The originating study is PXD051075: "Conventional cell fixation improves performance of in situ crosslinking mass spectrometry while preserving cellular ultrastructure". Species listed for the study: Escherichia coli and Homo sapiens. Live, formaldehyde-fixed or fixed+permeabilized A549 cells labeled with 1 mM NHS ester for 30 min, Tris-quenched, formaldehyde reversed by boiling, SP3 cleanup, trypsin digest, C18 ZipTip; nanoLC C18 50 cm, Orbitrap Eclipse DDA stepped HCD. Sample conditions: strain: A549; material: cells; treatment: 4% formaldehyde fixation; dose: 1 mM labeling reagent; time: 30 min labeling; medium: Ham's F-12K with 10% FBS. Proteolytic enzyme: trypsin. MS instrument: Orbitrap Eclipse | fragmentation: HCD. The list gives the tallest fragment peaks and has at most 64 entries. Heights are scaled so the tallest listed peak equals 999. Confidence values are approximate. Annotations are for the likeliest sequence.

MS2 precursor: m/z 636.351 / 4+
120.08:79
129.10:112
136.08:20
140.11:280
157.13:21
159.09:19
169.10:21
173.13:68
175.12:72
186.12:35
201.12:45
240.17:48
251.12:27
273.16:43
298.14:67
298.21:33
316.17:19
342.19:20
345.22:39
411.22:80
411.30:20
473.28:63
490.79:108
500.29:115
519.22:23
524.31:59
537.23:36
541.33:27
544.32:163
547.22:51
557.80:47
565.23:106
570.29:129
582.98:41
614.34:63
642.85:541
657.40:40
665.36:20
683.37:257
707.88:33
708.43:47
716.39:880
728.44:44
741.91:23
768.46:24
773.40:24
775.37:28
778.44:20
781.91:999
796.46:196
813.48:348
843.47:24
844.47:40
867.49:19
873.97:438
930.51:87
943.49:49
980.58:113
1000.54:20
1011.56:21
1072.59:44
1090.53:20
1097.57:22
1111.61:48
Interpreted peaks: {"y14^2": 781.91, "y13^2": 716.39, "y12^2": 642.85, "y15^2": 873.97, "b7": 683.37, "b8": 796.46, "y5": 544.32, "b6": 570.29, "y9^2": 500.29, "b9": 980.58, "b9^2": 490.79, "y16^2": 930.51, "PAEL internal": 411.22, "immonium F": 120.08, "y1": 175.12, "PAE internal": 298.14, "y4": 473.28, "y11^2": 614.34, "PAELL internal": 524.31, "b17^2": 943.49, "b10": 1111.61, "PAELLK[+56.0262] internal": 708.43, "y10^2": 557.80, "y7": 728.44, "b3": 273.16, "y15^3": 582.98, "y6": 657.40, "y3": 345.22, "GK internal": 186.12, "y13-NH3^2": 707.88, "LK[+56.0262] internal": 298.21, "y8": 843.47, "a8": 768.46, "y14-NH3^2": 773.40, "y10-NH3": 1097.57, "PA internal": 169.10, "b7-H2O": 665.36, "b7^2": 342.19, "b8-H2O": 778.44, "LLK[+56.0262] internal": 411.30, "K[+56.0262]M internal": 316.17}
Peptide candidates:
1. SGKPAELLK[+56.0262]MFGIDRDAIAQAVR | fairly confident
Elemental formula: C112H188N32O33S | Calculated mass: 2541.3737 Da | Bond coverage: 17 of 22 | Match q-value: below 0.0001 | Protein match: Transketolase (TKT, P29401) | Order not shown by the fragments: S1-K3, P4-E6, A21-V22